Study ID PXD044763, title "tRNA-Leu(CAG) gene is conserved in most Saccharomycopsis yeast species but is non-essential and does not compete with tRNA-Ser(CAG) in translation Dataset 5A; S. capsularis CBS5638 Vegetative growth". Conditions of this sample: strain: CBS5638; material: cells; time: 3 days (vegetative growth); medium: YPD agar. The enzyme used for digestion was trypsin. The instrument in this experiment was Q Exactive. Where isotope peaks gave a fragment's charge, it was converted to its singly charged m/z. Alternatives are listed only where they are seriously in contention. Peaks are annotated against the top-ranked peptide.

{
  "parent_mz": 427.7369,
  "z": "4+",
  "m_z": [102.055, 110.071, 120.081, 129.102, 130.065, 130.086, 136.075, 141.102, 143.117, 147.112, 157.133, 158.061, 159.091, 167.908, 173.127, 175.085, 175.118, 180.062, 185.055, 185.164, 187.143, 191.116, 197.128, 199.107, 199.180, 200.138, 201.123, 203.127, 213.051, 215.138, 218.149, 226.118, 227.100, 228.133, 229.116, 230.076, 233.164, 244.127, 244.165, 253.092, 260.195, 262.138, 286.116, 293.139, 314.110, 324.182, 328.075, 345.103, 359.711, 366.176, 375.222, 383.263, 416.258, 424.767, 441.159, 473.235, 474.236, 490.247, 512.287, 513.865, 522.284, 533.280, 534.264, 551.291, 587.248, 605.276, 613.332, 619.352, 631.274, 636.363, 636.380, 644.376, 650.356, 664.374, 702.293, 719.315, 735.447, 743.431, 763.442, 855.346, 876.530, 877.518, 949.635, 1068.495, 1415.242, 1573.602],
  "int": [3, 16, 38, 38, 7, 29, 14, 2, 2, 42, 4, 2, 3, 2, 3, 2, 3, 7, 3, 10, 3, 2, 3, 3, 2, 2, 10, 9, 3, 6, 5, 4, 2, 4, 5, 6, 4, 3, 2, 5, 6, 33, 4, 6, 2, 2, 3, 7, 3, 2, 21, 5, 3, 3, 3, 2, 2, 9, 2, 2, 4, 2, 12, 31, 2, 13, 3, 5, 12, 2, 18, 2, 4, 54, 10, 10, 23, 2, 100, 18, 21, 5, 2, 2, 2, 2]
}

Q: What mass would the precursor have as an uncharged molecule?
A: The neutral mass is 1706.918 Da, from (m/z − 1.00728) × 4.

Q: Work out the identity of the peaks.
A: H immonium at 110.071; y1-H2O at 129.102; y1-NH3 at 130.086; b3-H2O++ at 141.102; y1 at 147.112; y2-H2O at 244.127; y2 at 262.138; b6-NH3++ at 324.182; NDD internal at 345.103; IHD internal at 366.176; y3 at 375.222; y4 at 490.247; b5-H2O at 533.280; b5-NH3 at 534.264; b5 at 551.291; y5 at 605.276; a6 at 636.380; b6 at 664.374; y6-NH3 at 702.293; y6 at 719.315

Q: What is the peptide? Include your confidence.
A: KGIHDIIIVNDDLDK (98%)

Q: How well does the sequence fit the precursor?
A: The deviation from the calculated m/z of 427.7374 is -1.1 ppm.

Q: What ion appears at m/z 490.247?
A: The ion at m/z 490.247 is y4, corresponding to the last 4 residues (DLDK), charge 1+.